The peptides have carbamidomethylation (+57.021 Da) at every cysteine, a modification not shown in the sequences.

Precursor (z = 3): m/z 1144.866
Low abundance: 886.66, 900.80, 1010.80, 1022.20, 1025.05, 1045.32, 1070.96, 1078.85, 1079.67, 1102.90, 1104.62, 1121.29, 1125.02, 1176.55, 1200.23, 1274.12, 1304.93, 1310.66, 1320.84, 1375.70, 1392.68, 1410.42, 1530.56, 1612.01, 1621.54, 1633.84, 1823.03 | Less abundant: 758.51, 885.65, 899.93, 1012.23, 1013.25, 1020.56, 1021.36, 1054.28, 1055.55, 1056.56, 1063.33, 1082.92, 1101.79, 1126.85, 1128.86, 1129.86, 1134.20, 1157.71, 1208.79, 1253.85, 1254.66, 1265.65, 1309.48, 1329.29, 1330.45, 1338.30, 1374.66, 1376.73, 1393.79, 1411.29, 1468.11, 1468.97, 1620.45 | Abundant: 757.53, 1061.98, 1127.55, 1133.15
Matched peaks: 757.53 is y6, 758.51 is y6 13C, 885.65 is y7, 886.66 is y7 13C, 899.93 is y15²⁺, 1020.56 is y17²⁺, 1055.55 is y9, 1063.33 is b9, 1082.92 is y27³⁺, 1101.79 is y28³⁺, 1128.86 is y19²⁺, 1176.55 is b10, 1208.79 is b21-H2O²⁺, 1253.85 is y21²⁺, 1274.12 is b22²⁺, 1329.29 is b23-H2O²⁺, 1338.30 is b23²⁺, 1374.66 is b12-H2O, 1392.68 is b12, 1468.11 is y24²⁺, 1620.45 is b28-H2O²⁺, 1633.84 is b14
Putative IDs:
* EGSSHNWQHITDQIGMFCFTGLKPEQVER via the M+1 peak | 45%
* EGSSHNWQHITDQIGMFCFTGLKPEQ[Deamidated]VER | 25%
* EGSSHNWQHITDQ[Deamidated]IGMFCFTGLKPEQVER | 10%
Precursor neutral mass: 3431.576 Da (M+1 peak)

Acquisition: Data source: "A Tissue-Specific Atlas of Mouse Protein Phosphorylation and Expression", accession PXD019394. Sample: Mus musculus. Tissue protein extracts separated by SDS-PAGE (65 µg), gel slices digested in-gel with trypsin; phosphopeptides enriched by SCX fractionation and IMAC; LC-MS/MS on LTQ-Velos-Orbitrap. Sample conditions: run type: fraction series; material: brain; extract: whole proteome, in-gel tryptic digest; fraction: 9. The peptides come from proteins digested with trypsin. Fragmented using CID. Low-resolution MS/MS; allow 0.5 m/z on fragment masses.